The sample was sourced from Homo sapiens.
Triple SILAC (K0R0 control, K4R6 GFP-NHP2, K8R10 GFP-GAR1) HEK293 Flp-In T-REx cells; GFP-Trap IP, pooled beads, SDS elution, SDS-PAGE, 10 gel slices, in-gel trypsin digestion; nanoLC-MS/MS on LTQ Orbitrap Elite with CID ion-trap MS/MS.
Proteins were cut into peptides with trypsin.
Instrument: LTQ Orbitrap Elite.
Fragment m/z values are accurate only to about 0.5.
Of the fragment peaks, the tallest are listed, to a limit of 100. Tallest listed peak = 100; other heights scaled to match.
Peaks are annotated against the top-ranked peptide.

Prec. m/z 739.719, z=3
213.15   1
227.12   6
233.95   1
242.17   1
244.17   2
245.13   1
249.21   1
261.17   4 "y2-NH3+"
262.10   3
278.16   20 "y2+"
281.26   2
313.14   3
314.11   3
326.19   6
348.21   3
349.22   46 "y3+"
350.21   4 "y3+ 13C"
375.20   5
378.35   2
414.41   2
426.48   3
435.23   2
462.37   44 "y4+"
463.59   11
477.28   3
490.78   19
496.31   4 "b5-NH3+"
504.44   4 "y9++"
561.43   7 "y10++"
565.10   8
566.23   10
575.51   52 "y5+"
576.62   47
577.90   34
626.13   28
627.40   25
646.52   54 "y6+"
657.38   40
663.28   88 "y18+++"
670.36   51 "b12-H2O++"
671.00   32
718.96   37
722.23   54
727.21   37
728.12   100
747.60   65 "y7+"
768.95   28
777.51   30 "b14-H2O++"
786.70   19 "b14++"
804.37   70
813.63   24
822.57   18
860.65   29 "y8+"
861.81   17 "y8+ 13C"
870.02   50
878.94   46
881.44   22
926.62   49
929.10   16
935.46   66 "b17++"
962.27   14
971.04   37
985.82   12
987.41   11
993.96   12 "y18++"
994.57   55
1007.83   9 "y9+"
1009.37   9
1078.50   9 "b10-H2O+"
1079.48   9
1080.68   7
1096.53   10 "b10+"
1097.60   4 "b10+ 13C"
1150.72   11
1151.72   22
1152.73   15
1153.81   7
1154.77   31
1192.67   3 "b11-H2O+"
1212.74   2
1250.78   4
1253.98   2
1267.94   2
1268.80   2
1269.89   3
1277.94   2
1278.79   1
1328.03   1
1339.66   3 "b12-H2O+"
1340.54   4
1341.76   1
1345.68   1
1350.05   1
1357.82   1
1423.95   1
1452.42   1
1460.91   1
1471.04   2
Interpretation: ETPGQHFEGLNM[Oxidation]LTALLAPR[Label:13C(6)] (99%)
Modified residues: oxidation on M12 and a heavy SILAC label on R20 | Intensity explained: 37% | Bonds covered: 10 of 19 | Protein's organism: Homo sapiens